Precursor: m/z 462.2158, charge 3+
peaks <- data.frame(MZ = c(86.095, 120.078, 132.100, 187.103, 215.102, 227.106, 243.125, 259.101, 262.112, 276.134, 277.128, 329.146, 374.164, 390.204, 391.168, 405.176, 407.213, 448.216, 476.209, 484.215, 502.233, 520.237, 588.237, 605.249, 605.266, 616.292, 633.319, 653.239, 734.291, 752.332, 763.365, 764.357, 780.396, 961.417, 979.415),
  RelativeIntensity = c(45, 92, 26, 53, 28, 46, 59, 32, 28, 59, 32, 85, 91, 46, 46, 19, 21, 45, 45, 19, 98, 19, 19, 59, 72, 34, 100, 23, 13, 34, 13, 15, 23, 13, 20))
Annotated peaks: 132.100 [y1 +L], 633.319 [y5], 780.396 [y6 +F], 215.102 [b2 +DV], 329.146 [b3 +N], 476.209 [b4 +F], 605.249 [b5 +E], 752.332 [b6 +F], 390.204 [y3-NH3], 616.292 [y5-NH3], 763.365 [y6-NH3], 588.237 [b5-NH3], 187.103 [a2], 448.216 [a4], 276.134 [internal-FQ], 405.176 [internal-EFQ], 86.095 [imm(L/I)], 120.078 [imm(F)]
Rank 1: DVNFEFPEFQL (confidence 0.99)
Formula: C66H89N13O20
Calculated monoisotopic mass: 1383.6347 Da
Precursor mass error: -6.6 ppm
Intensity explained: 56%
Bonds covered: 6 of 10
From protein: Small ribosomal subunit protein eS7 (RPS7, P62081)
Organism: Homo sapiens
Measured neutral mass: 1383.626 Da

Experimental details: The sample originates from Homo sapiens. Deep one-shot shotgun proteome profiling of a human induced pluripotent stem cell line using a two-meter monolithic silica C18 capillary column without prefractionation. Measurements were done in triplicate to build a customized protein database; there are no experimental groups. Sample details: strain: induced pluripotent stem cell line 606A1, passage 46; material: cell lysate. The peptides result from digestion with trypsin. These spectra were measured on TripleTOF 5600.